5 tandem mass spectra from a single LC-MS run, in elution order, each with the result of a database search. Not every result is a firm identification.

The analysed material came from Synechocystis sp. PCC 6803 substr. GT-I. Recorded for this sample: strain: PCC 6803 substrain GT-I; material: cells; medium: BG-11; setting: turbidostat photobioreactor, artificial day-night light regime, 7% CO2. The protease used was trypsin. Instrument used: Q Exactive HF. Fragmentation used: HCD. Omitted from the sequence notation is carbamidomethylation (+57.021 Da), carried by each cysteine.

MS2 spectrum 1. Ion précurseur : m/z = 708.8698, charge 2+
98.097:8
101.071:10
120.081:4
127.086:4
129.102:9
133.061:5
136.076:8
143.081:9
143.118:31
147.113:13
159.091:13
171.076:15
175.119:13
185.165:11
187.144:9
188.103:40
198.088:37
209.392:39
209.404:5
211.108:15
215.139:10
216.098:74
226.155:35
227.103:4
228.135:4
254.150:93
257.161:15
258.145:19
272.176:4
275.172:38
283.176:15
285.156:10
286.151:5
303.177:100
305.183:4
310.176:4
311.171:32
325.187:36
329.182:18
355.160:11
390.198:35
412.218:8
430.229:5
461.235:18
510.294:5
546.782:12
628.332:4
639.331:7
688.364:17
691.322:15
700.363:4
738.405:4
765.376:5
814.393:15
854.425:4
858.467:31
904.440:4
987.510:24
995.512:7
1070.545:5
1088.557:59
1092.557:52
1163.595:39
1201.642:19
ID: no peptide assigned

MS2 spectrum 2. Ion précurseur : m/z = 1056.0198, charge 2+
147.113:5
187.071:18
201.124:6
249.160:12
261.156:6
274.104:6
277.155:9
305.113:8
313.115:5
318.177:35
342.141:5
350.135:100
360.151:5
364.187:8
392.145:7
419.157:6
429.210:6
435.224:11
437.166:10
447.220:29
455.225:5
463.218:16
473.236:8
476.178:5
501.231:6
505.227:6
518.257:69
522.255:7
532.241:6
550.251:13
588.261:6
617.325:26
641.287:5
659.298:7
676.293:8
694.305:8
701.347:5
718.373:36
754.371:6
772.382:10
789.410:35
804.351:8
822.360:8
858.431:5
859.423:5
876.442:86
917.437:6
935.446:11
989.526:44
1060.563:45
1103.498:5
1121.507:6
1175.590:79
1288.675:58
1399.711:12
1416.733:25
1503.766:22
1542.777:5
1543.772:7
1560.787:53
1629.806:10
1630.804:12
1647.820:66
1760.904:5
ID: GEYLSGSQLDALSATVAEGNK at M+1
Match probability: 90%
Modified residues: none
Order not fixed by the main ion series: G1-E2
Assigned peaks: {"147.113": "y1", "261.156": "y2", "318.177": "y3", "447.220": "y4", "518.257": "y5", "617.325": "y6", "718.373": "y7", "789.410": "y8", "876.442": "y9", "989.526": "y10", "1060.563": "y11", "1175.590": "y12", "1288.675": "y13", "1416.733": "y14", "1503.766": "y15", "1560.787": "y16", "1647.820": "y17", "1760.904": "y18", "187.071": "b2", "350.135": "b3", "463.218": "b4", "550.251": "b5", "694.305": "b7", "822.360": "b8", "935.446": "b9", "1121.507": "b11", "429.210": "y4-H2O", "501.231": "y5-NH3", "701.347": "y7-NH3", "772.382": "y8-NH3", "858.431": "y9-H2O", "859.423": "y9-NH3", "1399.711": "y14-NH3", "1542.777": "y16-H2O", "1543.772": "y16-NH3", "1629.806": "y17-H2O", "1630.804": "y17-NH3", "532.241": "b5-H2O", "676.293": "b7-H2O", "804.351": "b8-H2O", "917.437": "b9-H2O", "1103.498": "b11-H2O", "435.224": "a4", "522.255": "a5", "201.124": "LS internal", "249.160": "YL-CO internal", "277.155": "YL internal", "360.151": "SGSQ internal", "364.187": "YLS internal"}

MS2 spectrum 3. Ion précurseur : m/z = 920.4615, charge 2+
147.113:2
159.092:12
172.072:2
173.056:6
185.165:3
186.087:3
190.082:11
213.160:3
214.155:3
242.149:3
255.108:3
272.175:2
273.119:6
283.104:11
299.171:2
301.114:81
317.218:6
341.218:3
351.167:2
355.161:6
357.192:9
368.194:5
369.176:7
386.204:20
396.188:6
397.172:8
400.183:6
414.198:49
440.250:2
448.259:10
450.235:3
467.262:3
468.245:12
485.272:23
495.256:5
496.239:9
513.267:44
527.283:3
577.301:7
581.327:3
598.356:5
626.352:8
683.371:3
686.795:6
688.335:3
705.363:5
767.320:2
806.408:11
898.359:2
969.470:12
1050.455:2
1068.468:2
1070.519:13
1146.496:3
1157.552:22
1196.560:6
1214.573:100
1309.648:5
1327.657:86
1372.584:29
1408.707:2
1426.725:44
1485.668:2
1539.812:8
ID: no reliable match

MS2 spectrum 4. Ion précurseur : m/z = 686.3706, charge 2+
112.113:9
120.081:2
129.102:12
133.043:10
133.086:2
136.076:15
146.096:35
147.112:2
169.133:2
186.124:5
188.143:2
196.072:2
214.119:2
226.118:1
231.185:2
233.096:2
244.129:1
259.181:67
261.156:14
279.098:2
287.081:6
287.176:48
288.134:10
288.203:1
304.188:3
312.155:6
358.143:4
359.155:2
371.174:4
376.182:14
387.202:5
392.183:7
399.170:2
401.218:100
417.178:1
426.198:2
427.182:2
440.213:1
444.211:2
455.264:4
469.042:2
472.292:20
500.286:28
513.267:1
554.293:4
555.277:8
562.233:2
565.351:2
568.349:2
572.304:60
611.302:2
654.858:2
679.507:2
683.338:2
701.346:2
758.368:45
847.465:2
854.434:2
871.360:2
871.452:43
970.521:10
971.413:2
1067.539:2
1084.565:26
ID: no confident match

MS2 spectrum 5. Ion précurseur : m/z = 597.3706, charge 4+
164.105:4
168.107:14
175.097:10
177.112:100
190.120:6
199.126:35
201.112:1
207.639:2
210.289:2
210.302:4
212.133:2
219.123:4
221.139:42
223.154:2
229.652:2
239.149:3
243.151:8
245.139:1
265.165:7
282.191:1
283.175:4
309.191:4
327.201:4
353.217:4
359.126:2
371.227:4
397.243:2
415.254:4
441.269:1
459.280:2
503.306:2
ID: no confident match